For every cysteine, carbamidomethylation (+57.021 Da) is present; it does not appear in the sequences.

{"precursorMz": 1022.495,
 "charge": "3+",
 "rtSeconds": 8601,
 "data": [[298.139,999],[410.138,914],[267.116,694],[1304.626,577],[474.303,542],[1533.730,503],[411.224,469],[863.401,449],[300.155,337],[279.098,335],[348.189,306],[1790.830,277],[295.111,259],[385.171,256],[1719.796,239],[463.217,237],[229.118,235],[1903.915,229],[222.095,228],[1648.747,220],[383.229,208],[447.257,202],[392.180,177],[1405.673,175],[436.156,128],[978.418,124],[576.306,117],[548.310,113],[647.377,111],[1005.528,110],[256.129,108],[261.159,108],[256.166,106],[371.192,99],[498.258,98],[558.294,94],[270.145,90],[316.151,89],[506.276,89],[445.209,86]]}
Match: MYDLAASPAEILAADGATPTKDNCDSVIR, 90%
Modifications: only the fixed ones; Molecular formula: C129H209N35O47S2; Monoisotopic mass: 3064.4482 Da; Matched intensity: 79%; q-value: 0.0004; Observed mass: 3064.463 Da
Annotation: 229.118 -> DL internal, 256.129 -> ASP internal, 256.166 -> LAA internal, 267.116 -> a2, 270.145 -> ATP internal, 279.098 -> YD internal, 295.111 -> b2, 298.139 -> PAE internal, 300.155 -> DLA internal, 371.192 -> DLAA internal, 385.171 -> SPAE internal, 392.180 -> YDL internal, 410.138 -> b3, 411.224 -> PAEI internal, 463.217 -> YDLA internal, 474.303 -> y4, 863.401 -> y7, 1304.626 -> y11, 1405.673 -> y12, 1533.730 -> y14, 1648.747 -> y15, 1719.796 -> y16, 1790.830 -> y17, 1903.915 -> y18

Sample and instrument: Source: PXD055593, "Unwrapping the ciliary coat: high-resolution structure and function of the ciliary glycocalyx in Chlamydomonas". The sample is from Chlamydomonas reinhardtii. Conditions of this sample: strain: M32; genotype: wild type; material: isolated cilia. Digestion enzyme: trypsin. The mass spectrometer used was Q Exactive HF, with HCD as the fragmentation method.